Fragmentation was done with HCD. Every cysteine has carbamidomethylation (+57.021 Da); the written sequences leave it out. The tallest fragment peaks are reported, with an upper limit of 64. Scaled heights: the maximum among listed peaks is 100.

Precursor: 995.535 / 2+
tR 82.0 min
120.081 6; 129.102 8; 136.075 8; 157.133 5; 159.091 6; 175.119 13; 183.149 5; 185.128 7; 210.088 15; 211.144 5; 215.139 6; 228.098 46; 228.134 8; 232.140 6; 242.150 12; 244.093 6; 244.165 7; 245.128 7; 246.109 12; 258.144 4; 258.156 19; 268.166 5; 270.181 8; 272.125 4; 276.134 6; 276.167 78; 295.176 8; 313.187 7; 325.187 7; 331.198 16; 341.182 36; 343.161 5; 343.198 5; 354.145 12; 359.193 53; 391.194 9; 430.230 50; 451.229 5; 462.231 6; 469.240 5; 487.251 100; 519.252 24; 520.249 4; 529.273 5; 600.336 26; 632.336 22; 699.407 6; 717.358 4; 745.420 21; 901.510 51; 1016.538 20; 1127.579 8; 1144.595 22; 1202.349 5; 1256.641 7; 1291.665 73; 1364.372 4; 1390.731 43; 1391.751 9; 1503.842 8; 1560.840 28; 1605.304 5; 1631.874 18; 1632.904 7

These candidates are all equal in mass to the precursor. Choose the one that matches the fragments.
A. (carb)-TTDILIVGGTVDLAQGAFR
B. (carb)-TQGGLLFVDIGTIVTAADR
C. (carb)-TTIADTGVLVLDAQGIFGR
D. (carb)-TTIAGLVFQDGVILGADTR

D; (carb)-TTIAGLVFQDGVILGADTR.

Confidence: confident
Fragment matches: {"y1": 175.119, "y2": 276.167, "y3": 391.194, "y4": 462.231, "y5": 519.252, "y6": 632.336, "y7": 745.420, "y9": 901.510, "y10": 1016.538, "y11": 1144.595, "y12": 1291.665, "y13": 1390.731, "y15": 1560.840, "y16": 1631.874, "b2": 246.109, "b3": 359.193, "b4": 430.230, "b5": 487.251, "b6": 600.336, "b7": 699.407, "y2-H2O": 258.156, "y11-NH3": 1127.579, "b2-H2O": 228.098, "b3-H2O": 341.182, "b5-H2O": 469.240, "a3": 331.198, "internal-IA-CO": 157.133, "internal-IA": 185.128, "internal-TI": 215.139, "internal-IAG": 242.150, "internal-QD": 244.093, "internal-GLV": 270.181, "internal-DGV": 272.125, "internal-FQ": 276.134, "internal-TIAG": 343.198, "imm F": 120.081}